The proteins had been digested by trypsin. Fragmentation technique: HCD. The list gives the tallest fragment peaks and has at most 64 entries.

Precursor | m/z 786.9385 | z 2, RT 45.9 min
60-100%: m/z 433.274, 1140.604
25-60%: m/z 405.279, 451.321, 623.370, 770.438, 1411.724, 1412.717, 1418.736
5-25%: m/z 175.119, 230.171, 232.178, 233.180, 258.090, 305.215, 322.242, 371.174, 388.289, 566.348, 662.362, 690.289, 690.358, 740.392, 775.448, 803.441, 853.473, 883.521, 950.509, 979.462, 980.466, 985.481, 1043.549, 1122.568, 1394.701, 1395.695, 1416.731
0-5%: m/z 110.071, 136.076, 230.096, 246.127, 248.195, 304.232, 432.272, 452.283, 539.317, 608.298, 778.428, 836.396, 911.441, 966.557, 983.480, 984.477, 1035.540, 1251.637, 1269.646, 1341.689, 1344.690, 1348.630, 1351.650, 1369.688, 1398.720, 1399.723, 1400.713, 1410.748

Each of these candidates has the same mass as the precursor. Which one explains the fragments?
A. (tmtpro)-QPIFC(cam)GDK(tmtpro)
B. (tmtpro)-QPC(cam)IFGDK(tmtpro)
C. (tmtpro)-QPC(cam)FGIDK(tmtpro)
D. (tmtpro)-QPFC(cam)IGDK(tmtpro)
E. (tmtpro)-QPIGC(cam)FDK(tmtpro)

B. Matched ions (b and y): 8 for A, 12 for B, 8 for C, 8 for D and 6 for E.

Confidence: high
Annotation:
m/z 451.321: y1 +K(tmtpro)
m/z 566.348: y2 +D
m/z 623.370: y3 +G
m/z 770.438: y4 +F
m/z 883.521: y5 +I
m/z 1043.549: y6 +C(cam)
m/z 1140.604: y7 +P
m/z 433.274: b1 +(tmtpro)-Q
m/z 690.358: b3 +PC(cam)
m/z 803.441: b4 +I
m/z 950.509: b5 +F
m/z 1122.568: b7 +GD
m/z 405.279: a1
m/z 662.362: a3
m/z 775.448: a4
m/z 778.428: precursor-NH3^2
m/z 230.096: internal-PC(cam)-CO
m/z 258.090: internal-PC(cam)
m/z 371.174: internal-PC(cam)I
m/z 690.289: internal-PC(cam)IFGD
m/z 305.215: whole tag